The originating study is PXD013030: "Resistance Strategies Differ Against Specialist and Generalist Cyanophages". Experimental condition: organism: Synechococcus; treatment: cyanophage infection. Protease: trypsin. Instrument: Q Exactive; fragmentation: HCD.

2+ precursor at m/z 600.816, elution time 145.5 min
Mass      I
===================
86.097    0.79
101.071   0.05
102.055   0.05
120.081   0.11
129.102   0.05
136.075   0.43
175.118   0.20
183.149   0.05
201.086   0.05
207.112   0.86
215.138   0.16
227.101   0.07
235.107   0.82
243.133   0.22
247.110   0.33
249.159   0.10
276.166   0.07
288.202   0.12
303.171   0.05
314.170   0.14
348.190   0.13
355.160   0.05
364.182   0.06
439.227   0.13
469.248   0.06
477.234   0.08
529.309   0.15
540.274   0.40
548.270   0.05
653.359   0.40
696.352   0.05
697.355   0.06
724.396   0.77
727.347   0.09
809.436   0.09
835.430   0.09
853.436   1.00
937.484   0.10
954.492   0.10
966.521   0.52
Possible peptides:
- AYIEALTYTR: 0.99
Chemical formula: C55H85N13O17 | Theoretical neutral mass: 1199.6186 Da | Explained intensity: 81% | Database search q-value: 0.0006 | Precursor neutral mass: 1199.617 Da | Peptide ends: one end was not made by the enzyme | Order not fixed by the main ion series: A1-Y2
Labelled peaks: {"86.10": "imm L/I", "102.06": "imm E", "136.08": "imm Y", "175.12": "y1", "201.09": "internal EA", "207.11": "a2", "215.14": "internal LT", "235.11": "b2", "243.13": "internal IE", "276.17": "y2", "314.17": "internal IEA", "348.19": "b3", "439.23": "y3", "477.23": "b4", "540.27": "y4", "548.27": "b5", "653.36": "y5", "724.40": "y6", "835.43": "y7-18", "853.44": "y7", "966.52": "y8"}